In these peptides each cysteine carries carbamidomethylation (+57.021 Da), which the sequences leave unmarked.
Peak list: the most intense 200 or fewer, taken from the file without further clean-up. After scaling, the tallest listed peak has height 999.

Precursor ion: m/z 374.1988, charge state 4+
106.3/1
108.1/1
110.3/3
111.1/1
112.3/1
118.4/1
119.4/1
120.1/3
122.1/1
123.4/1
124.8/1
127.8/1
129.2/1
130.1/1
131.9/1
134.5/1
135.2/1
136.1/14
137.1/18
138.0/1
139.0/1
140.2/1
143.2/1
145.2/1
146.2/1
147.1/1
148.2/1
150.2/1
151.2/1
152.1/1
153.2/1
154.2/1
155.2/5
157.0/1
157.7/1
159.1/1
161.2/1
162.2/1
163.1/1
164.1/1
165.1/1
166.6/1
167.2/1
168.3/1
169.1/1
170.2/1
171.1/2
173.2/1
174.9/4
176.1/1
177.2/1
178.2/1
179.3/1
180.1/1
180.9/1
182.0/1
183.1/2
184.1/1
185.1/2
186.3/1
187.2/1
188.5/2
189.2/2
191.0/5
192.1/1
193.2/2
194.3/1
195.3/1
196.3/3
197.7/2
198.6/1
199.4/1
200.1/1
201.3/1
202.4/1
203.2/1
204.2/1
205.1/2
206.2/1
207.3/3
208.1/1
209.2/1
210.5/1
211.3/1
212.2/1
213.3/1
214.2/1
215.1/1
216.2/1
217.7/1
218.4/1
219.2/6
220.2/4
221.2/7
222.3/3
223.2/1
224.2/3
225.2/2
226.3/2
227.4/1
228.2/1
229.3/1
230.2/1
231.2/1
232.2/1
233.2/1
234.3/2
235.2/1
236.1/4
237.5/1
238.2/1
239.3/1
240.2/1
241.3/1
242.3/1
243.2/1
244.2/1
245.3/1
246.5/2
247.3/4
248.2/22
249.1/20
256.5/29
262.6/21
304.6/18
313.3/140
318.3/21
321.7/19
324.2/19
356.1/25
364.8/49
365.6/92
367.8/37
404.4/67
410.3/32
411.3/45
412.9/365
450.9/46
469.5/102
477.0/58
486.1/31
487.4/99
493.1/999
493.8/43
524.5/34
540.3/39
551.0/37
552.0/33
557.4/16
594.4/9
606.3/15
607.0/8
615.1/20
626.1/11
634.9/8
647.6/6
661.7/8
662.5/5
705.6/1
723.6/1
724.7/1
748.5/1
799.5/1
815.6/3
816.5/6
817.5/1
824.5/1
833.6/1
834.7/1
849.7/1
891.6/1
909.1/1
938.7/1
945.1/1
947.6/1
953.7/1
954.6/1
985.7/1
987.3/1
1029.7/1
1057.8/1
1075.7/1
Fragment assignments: y(4) = 411.3, y(5) +I = 524.5, y(5)^2 = 262.6, y(7)^2 +YH = 412.9, y(8)^2 +I = 469.5, y(8)^3 = 313.3, y(9)^2 +Y = 551.0, y(9)^3 = 367.8, y(10)^2 +Q = 615.1, y(10)^3 = 410.3, b(7)^2 = 486.1, b(2)-H2O = 248.2, b(4)-NH3 = 540.3
Putative peptide: QHQYIYHIGQAK[Label:13C(6)15N(2)] [99%]
Elemental formula: C62[13C]6H100N18[15N]2O18
Theoretical neutral mass: 1492.7666 Da
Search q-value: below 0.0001
From protein: Uncharacterized protein (NWMN_2348, A0A0H3KAA6)
Position in protein: 163-174
Taxon: Staphylococcus aureus
Residues whose order the peaks leave open: Q1-H2, Y6-H7, G9-K12

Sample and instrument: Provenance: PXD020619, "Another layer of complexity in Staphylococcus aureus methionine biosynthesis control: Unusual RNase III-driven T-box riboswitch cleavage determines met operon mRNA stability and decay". Sample: Staphylococcus aureus subsp. aureus str. Newman. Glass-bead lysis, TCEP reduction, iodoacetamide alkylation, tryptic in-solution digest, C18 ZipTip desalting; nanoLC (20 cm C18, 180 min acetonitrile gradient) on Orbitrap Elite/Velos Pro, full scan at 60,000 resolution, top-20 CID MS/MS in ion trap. Conditions of this sample: strain: Newman; material: cells; medium: chemically defined medium without methionine; treatment: methionine addition after methionine deprivation; dose: 10 mM methionine. The digestion used trypsin. Fragment masses are of low resolution, good to about 0.5 m/z.